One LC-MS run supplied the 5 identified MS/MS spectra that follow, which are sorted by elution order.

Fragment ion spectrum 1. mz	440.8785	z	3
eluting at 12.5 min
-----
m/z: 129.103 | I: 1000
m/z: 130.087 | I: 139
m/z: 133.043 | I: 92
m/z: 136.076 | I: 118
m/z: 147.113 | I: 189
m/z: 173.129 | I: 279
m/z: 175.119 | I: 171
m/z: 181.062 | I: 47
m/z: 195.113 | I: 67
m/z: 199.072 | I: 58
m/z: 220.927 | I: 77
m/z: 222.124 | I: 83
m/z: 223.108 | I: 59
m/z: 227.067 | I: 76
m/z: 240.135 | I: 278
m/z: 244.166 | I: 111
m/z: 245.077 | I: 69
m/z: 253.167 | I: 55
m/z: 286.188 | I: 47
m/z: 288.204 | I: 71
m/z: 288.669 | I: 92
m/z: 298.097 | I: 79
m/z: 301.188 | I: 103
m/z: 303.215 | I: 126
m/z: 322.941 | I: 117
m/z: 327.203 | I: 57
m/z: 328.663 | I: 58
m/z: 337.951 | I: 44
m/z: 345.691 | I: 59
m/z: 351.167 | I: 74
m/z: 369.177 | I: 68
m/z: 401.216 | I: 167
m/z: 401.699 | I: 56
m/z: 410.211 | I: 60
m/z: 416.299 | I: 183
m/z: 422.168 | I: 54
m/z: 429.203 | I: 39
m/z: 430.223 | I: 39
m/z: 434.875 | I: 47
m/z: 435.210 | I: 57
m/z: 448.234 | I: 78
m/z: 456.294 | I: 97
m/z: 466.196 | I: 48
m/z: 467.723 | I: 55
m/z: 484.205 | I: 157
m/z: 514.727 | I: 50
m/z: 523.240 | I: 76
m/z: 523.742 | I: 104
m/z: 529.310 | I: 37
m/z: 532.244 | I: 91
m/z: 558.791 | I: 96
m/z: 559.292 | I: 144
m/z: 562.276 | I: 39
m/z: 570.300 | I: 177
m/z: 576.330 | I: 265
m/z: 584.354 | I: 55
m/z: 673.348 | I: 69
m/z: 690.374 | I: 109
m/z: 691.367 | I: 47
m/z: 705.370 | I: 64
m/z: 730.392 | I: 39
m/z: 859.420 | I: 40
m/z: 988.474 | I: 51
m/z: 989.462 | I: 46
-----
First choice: EKEDENC(cam)LRK (very high)
Bond coverage: 8 of 9
Order not shown by the fragments: E1-K2
Interpreted peaks:
y(1) 147.113
y(2) 303.215
y(3) 416.299
y(4) 576.330
y(4) 2+ 288.669
y(5) 690.374
y(5) 2+ 345.691
y(6) 2+ 410.211
y(7) 2+ 467.723
y(8) 2+ 532.244
y(1)-H2O 129.103
y(1)-NH3 130.087
y(2)-NH3 286.188
y(5)-NH3 673.348
y(6)-NH3 2+ 401.699
y(8)-H2O 2+ 523.240
b(2)-H2O 240.135
b(3)-H2O 369.177
b(4)-H2O 484.205
parent-H2O 3+ 434.875
int. C(cam)LR 430.223
Imm-C(cam) 133.043
parent-H2O 3+ iso1 435.210

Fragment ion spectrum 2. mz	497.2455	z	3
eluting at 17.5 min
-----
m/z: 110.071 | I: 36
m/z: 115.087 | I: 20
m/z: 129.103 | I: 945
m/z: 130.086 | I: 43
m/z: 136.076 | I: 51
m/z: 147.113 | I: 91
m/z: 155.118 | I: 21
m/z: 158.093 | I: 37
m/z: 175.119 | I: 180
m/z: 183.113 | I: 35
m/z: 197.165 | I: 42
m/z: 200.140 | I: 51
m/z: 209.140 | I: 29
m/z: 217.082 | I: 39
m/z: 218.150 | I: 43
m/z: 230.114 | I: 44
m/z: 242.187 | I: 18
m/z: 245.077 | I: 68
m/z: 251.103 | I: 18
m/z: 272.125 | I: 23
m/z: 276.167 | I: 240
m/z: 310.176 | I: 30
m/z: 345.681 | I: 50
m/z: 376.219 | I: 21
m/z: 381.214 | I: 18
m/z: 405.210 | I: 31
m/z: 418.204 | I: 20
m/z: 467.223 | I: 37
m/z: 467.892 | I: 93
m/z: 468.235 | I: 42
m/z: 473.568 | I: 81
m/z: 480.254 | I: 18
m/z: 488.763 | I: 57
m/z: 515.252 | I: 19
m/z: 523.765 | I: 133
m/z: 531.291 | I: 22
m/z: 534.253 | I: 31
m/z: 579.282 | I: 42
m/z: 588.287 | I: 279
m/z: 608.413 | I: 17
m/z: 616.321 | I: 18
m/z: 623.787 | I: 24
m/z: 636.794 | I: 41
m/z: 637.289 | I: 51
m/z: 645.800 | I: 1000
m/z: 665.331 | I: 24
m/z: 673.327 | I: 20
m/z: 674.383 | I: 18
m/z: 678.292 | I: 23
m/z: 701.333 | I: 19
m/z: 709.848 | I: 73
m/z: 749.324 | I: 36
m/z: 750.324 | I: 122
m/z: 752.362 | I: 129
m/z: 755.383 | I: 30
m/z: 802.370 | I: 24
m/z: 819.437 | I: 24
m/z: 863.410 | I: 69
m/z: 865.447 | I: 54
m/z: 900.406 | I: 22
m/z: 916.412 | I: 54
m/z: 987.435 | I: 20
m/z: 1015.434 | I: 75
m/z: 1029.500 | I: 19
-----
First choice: AKDELNEREETR (very high)
Bond coverage: 10 of 11
Order not shown by the fragments: N6-E7
Interpreted peaks:
y(1) 175.119
y(2) 276.167
y(3) 405.210
y(4) 534.253
y(5) 2+ 345.681
y(7) 2+ 467.223
y(8) 2+ 523.765
y(9) 2+ 588.287
y(10) 2+ 645.800
y(11) 2+ 709.848
y(11) 3+ 473.568
b(2) 200.140
y(1)-NH3 158.093
y(5)-NH3 673.327
y(6)-NH3 802.370
y(7)-NH3 916.412
y(8)-NH3 1029.500
y(8)-NH3 2+ 515.252
y(9)-H2O 2+ 579.282
y(10)-H2O 2+ 636.794
y(10)-NH3 2+ 637.289
y(11)-NH3 2+ 701.333
b(2)-NH3 183.113
int. DE-CO 217.082
int. DE 245.077

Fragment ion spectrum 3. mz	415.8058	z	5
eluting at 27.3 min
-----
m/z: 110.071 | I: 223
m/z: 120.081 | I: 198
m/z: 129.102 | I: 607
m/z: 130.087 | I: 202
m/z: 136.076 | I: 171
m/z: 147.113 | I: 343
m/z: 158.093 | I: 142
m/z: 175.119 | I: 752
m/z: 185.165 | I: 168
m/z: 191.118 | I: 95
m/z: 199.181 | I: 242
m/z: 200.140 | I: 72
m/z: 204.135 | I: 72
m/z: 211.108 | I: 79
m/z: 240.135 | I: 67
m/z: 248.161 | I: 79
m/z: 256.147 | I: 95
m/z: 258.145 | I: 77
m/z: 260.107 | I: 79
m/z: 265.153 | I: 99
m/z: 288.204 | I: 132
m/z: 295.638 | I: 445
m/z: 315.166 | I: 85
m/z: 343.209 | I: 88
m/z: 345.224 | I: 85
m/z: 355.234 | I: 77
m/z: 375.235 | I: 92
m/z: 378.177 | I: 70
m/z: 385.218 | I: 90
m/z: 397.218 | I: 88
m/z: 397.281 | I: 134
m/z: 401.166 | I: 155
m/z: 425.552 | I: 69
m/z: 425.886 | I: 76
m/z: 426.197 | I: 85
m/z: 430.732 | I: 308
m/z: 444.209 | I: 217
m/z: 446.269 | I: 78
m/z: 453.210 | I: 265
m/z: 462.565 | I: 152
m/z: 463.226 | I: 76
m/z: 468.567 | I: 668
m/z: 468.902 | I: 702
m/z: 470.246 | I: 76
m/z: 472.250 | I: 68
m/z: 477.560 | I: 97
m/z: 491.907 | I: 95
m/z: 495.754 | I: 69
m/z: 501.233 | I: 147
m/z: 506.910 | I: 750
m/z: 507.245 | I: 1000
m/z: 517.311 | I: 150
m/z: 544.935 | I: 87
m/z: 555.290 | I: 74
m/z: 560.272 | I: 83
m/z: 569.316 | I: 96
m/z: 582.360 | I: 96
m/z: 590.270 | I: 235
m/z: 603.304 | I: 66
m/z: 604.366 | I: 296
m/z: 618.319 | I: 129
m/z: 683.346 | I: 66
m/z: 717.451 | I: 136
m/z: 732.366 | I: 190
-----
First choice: AKDELN(deam)EREETREEAVR (very high)
Bond coverage: 10 of 16
Order not shown by the fragments: A1-K2, R8-E10, T11-R12, A15-V16
Interpreted peaks:
y(1) 175.119
y(3) 345.224
y(5) 603.304
y(7) 2+ 430.732
y(10) 3+ 425.552
y(11) 3+ 468.567
y(12) 3+ 506.910
b(2) 200.140
b(3) 315.166
b(4) 444.209
y(1)-NH3 158.093
b(4)-H2O 426.197
y(10) 3+ iso1 425.886
y(11) 3+ iso1 468.902
y(12) 3+ iso1 507.245

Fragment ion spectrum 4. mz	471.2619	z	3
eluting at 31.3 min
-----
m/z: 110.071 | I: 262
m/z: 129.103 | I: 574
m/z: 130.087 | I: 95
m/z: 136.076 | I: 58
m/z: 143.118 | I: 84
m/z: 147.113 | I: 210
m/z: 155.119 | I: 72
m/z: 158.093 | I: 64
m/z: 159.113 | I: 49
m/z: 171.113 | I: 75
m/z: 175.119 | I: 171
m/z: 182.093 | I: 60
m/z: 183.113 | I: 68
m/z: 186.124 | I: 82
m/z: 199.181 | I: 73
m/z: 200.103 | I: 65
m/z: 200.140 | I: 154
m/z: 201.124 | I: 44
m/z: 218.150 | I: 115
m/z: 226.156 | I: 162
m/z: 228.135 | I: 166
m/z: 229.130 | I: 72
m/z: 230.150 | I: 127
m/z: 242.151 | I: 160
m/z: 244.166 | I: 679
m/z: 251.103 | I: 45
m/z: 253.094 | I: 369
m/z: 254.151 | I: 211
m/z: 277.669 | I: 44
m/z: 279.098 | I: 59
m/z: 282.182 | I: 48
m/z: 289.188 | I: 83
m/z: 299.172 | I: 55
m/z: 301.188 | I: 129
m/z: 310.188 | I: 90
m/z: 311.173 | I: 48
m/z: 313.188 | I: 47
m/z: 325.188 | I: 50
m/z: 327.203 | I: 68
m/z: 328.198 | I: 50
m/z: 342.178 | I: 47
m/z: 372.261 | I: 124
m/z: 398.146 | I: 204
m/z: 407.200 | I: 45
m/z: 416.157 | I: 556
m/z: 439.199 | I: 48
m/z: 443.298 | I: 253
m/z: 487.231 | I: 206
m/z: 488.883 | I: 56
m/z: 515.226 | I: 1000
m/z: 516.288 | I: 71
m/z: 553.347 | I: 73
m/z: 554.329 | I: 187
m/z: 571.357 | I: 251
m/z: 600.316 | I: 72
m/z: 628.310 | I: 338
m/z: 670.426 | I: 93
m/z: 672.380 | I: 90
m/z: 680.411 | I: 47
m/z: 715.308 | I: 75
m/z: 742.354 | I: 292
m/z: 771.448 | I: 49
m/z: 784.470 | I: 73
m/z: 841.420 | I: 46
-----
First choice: HDYVLNVQAKPK (very high)
Bond coverage: 10 of 11
Order not shown by the fragments: H1-D2
Interpreted peaks:
y(1) 147.113
y(2) 244.166
y(3) 372.261
y(4) 443.298
y(5) 571.357
y(6) 670.426
y(7) 784.470
b(2) 253.094
b(3) 416.157
b(4) 515.226
b(5) 628.310
b(6) 742.354
b(7) 841.420
y(1)-H2O 129.103
y(1)-NH3 130.087
y(2)-H2O 226.156
y(5)-NH3 554.329
y(5)-NH3 2+ 277.669
y(6)-NH3 2+ 327.203
b(3)-H2O 398.146
a(4) 487.231
a(5) 600.316
int. QA 200.103
int. AK 200.140
int. LN 228.135
int. DY-CO 251.103
int. DY 279.098
int. VQA 299.172
int. QAK 328.198
int. NVQ 342.178
Imm-H 110.071
Imm-Y 136.076

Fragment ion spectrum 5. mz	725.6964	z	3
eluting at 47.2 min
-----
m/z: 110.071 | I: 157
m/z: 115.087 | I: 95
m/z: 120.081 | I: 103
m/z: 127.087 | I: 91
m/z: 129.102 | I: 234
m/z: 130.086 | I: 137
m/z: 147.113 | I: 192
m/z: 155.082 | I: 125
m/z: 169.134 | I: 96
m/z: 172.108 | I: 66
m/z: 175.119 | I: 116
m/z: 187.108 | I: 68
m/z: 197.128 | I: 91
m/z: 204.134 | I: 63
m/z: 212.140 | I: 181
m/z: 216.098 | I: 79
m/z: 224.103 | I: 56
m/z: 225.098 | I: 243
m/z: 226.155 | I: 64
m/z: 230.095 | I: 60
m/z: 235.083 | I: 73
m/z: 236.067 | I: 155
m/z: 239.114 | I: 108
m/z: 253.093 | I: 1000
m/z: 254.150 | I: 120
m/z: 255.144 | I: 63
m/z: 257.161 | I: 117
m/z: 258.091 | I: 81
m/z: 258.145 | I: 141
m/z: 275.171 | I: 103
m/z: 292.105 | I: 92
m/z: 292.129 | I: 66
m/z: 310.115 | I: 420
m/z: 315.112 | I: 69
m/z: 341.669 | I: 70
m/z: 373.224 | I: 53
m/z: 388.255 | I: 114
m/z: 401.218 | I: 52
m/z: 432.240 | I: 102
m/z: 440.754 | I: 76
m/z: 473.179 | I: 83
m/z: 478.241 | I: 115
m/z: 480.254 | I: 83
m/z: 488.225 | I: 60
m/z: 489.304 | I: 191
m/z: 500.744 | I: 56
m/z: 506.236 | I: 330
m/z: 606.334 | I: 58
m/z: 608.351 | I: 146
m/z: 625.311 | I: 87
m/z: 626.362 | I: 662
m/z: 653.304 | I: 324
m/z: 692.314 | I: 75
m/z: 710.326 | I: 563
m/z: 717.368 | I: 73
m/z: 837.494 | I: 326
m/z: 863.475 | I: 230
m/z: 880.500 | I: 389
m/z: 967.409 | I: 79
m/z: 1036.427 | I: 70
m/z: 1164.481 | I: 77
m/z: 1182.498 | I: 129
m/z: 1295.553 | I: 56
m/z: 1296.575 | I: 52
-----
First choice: DHGPVFGPC(cam)SQLPR(cit)HTLQK (very high)
Bond coverage: 13 of 18
Order not shown by the fragments: D1-H2, P4-V5, P8-C9, S10-Q11, P13-R14
Interpreted peaks:
y(1) 147.113
y(2) 275.171
y(3) 388.255
y(4) 489.304
y(5) 626.362
y(7) 880.500
y(7) 2+ 440.754
b(2) 253.093
b(3) 310.115
b(5) 506.236
b(6) 653.304
b(7) 710.326
b(9) 967.409
b(11) 1182.498
y(1)-H2O 129.102
y(1)-NH3 130.086
y(2)-H2O 257.161
y(2)-NH3 258.145
y(5)-H2O 608.351
y(7)-NH3 863.475
y(7)-NH3 2+ 432.240
b(2)-H2O 235.083
b(3)-H2O 292.105
b(5)-H2O 488.225
b(7)-H2O 692.314
b(10)-H2O 1036.427
b(11)-H2O 1164.481
a(2) 225.098
a(5) 478.241
a(6) 625.311
int. GP-CO 127.087
int. GP 155.082
int. PV-CO 169.134
int. PV 197.128
int. SQ 216.098
int. PC(cam)-CO 230.095
int. HT 239.114
int. GPV 254.150
int. PR(cit) 255.144
int. PC(cam) 258.091
int. GPC(cam) 315.112
int. GPVF 401.218
int. PC(cam)SQ 473.179
int. HTLQ 480.254
int. PR(cit)HTL 606.334
Imm-H 110.071
Imm-F 120.081

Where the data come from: Species: Homo sapiens. The digestion used trypsin. Fragmentation | HCD.